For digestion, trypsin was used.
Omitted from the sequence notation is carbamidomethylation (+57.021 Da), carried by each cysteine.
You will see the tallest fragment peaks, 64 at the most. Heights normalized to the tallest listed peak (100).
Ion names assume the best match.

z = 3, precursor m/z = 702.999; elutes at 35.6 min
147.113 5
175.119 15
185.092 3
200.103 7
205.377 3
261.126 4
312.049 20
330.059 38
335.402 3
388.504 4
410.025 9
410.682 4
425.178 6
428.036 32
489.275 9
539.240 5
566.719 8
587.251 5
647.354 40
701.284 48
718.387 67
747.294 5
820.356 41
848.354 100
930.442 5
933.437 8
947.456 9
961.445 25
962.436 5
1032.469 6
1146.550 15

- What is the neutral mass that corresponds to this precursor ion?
  Multiplying (m/z − 1.00728) by 3 gives a neutral mass of 2105.975 Da.

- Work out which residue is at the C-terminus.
  Arginine, i.e. R.

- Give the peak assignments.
  175.12 y1 | 200.10 AQ internal | 489.28 y4 | 587.25 b5 | 647.35 y6 | 701.28 b6 | 718.39 y7 | 820.36 a7 | 848.35 b7 | 930.44 y9-NH3 | 933.44 a8 | 947.46 y9 | 961.45 b8 | 1032.47 b9 | 1146.55 y11

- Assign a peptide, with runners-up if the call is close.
  EDRDANFIAQNDAGTTVNR
ID confidence: firm, 99%
Close rivals: -